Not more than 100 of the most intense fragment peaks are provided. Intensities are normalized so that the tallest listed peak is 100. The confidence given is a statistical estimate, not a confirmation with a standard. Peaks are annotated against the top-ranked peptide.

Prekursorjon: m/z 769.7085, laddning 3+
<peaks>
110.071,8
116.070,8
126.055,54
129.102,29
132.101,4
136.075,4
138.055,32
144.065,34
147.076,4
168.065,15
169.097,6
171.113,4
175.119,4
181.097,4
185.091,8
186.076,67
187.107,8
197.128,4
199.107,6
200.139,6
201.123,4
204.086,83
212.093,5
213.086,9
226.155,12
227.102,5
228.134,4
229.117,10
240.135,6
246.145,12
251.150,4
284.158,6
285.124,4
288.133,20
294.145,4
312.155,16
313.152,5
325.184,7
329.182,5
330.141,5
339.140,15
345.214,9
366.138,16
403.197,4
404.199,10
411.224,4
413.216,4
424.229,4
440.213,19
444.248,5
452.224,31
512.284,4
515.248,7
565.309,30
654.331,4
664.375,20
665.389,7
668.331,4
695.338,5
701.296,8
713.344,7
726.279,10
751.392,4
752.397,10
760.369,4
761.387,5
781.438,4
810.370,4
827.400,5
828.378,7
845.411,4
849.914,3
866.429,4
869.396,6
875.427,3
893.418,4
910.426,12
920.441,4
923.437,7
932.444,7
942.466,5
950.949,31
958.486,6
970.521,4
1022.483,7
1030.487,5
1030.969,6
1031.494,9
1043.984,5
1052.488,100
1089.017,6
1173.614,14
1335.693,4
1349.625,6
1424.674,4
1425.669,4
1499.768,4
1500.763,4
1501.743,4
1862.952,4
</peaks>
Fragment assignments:
y_1 +I	132.101
y_2 +N	246.145
y_4 +PT	444.248
y_9	958.486
b_2 +DP	213.086
b_3 +V	312.155
b_4 +Q	440.213
b_7 +PKS	752.397
b_12	1349.625
b_15(2+) +PKD	845.411
b_17(2+) +SS	932.444
b_19(2+) +PT	1031.494
y_2-H2O	228.134
y_2-NH3	229.117
y_3-H2O	329.182
b_3-H2O	294.145
b_17-H2O(2+)	923.437
b_19-H2O(2+)	1022.483
a_2	185.091
a_3	284.158
Hits:
* DPVQPKSPEENQPKDSSPTNI, probability 90%
Elemental formula: C97H155N27O38 | Theoretical neutral mass: 2306.1026 Da | Precursor error: +0.4 ppm | Intensity explained: 15% | Source protein: OPA3-like protein CG13603 (LOC103516403, A0A1S3DEU5)

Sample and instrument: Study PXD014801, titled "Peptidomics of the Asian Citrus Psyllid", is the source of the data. Sample: Diaphorina citri. Was there a digestion step? No, the peptides were measured without protease treatment. Instrument of acquisition: Orbitrap Fusion Lumos.